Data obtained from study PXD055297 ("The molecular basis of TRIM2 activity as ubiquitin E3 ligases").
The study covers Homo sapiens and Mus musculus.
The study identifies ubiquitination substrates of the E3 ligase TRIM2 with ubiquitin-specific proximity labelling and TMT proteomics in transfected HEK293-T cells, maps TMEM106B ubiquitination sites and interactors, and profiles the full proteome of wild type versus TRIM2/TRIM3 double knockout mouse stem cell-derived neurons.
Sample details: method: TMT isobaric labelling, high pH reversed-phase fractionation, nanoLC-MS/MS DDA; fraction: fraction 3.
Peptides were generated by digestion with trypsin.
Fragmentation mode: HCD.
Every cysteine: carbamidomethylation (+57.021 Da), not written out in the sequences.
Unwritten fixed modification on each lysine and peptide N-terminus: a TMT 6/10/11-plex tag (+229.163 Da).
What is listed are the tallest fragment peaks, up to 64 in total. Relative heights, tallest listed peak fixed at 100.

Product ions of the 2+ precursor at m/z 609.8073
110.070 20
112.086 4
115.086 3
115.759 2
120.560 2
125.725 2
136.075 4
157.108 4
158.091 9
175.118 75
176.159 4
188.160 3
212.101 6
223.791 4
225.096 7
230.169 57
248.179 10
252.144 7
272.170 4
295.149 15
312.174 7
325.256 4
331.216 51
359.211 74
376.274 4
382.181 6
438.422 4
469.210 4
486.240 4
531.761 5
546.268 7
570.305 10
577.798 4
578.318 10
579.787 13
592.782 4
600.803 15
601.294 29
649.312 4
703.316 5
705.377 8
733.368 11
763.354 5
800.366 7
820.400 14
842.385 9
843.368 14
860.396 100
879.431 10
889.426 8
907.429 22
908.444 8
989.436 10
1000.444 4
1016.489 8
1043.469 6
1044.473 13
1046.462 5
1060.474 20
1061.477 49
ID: EPNYSSHR
Confidence: almost certain
Formula: C49[13C]4H80N15[15N]O17 | Theoretical neutral mass: 1217.5992 Da | Intensity explained: 70% | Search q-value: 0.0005 | Species: Mus musculus | Precursor neutral mass: 1217.600 Da | Order not shown by the fragments: P2-N3
Peak assignments:
110.070 20 Imm-H
112.086 4 Imm-R-NH3
115.086 3 ?
115.759 2 ?
120.560 2 ?
125.725 2 ?
136.075 4 Imm-Y
157.108 4 y1-H2O
158.091 9 y1-NH3
175.118 75 y1
176.159 4 ?
188.160 3 ?
212.101 6 internal PN
223.791 4 ?
225.096 7 internal SH
230.169 57 tag ion
248.179 10 ?
252.144 7 ?
272.170 4 ?
295.149 15 y2-NH3
312.174 7 y2
325.256 4 ?
331.216 51 a1
359.211 74 b1
376.274 4 ?
382.181 6 ?
438.422 4 ?
469.210 4 y4-NH3
486.240 4 y4
531.761 5 ?
546.268 7 ?
570.305 10 b3
577.798 4 ?
578.318 10 ?
579.787 13 ?
592.782 4 ?
600.803 15 parent-H2O 2+
601.294 29 parent-NH3 2+
649.312 4 ?
703.316 5 ?
705.377 8 a4
733.368 11 b4
763.354 5 ?
800.366 7 ?
820.400 14 b5
842.385 9 y7-H2O
843.368 14 y7-NH3
860.396 100 y7
879.431 10 a6
889.426 8 b6-H2O
907.429 22 b6
908.444 8 ?
989.436 10 ?
1000.444 4 ?
1016.489 8 ?
1043.469 6 ?
1044.473 13 ?
1046.462 5 ?
1060.474 20 ?
1061.477 49 ?